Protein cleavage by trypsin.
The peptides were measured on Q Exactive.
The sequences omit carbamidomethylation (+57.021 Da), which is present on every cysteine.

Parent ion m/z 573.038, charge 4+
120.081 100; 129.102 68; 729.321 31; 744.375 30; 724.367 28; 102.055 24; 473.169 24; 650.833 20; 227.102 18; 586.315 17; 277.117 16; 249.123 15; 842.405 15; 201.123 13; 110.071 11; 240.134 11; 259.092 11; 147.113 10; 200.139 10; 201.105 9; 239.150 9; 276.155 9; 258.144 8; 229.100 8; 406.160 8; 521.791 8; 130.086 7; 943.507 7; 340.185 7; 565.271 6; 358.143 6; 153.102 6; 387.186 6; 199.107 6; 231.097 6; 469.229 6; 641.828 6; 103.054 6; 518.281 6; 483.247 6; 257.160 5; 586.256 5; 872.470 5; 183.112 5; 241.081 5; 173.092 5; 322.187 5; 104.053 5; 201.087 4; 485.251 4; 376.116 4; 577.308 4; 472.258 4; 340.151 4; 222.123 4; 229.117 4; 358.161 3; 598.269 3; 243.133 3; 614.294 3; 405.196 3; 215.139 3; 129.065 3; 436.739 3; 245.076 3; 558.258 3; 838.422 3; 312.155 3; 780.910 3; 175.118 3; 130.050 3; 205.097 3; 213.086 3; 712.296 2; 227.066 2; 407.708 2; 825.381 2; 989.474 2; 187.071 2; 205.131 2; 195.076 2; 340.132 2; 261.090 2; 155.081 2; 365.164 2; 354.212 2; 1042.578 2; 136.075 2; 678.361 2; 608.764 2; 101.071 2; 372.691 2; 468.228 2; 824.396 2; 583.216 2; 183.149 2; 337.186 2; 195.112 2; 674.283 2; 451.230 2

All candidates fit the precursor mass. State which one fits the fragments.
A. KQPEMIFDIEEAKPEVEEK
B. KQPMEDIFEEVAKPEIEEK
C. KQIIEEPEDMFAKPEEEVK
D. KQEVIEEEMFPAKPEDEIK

Candidate B: KQPMEDIFEEVAKPEIEEK. Matched b and y ions by option: 10 for A, 27 for B, 2 for C and 2 for D.

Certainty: 0.99
Fragment assignments:
- 101.071: imm Q
- 102.055: imm E
- 104.053: imm M
- 120.081: b2-H2O^2+
- 129.102: y1-H2O
- 130.086: y1-NH3
- 147.113: y1
- 199.107: internal PE-CO
- 200.139: internal AK
- 201.105: internal PM-CO
- 201.123: internal DI-CO
- 227.066: internal ED-H2O
- 227.102: internal PE
- 229.100: internal PM
- 229.117: internal DI
- 231.097: internal EE-CO
- 239.150: b2-H2O
- 240.134: b2-NH3
- 241.081: internal EE-H2O
- 243.133: b4^2+
- 245.076: internal ED
- 249.123: internal FE-CO
- 257.160: b2
- 258.144: y2-H2O
- 259.092: internal EE
- 261.090: internal ME
- 276.155: y2
- 277.117: internal FE
- 337.186: b3-NH3
- 340.132: internal PME-H2O
- 340.151: internal EDI-H2O
- 340.185: internal PEI
- 354.212: b3
- 358.143: internal PME
- 358.161: internal EDI
- 365.164: b6^2+
- 372.691: y6^2+
- 376.116: internal MED
- 387.186: y3-H2O
- 405.196: y3
- 406.160: internal FEE
- 436.739: y7^2+
- 468.228: b4-NH3
- 469.229: internal PEIE
- 472.258: y8^2+
- 473.169: internal PMED
- 483.247: y12^3+
- 485.251: b4
- 518.281: y4
- 521.791: y9^2+
- 577.308: y10-H2O^2+
- 586.256: internal PMEDI
- 586.315: y10^2+
- 598.269: internal PEIEE
- 614.294: b5
- 641.828: y11-H2O^2+
- 650.833: y11^2+
- 712.296: b6-NH3
- 724.367: y12^2+
- 729.321: b6
- 744.375: y6
- 780.910: y13^2+
- 824.396: b7-H2O
- 825.381: b7-NH3
- 838.422: y14^2+
- 842.405: b7
- 872.470: y7
- 943.507: y8
- 989.474: b8
- 1042.578: y9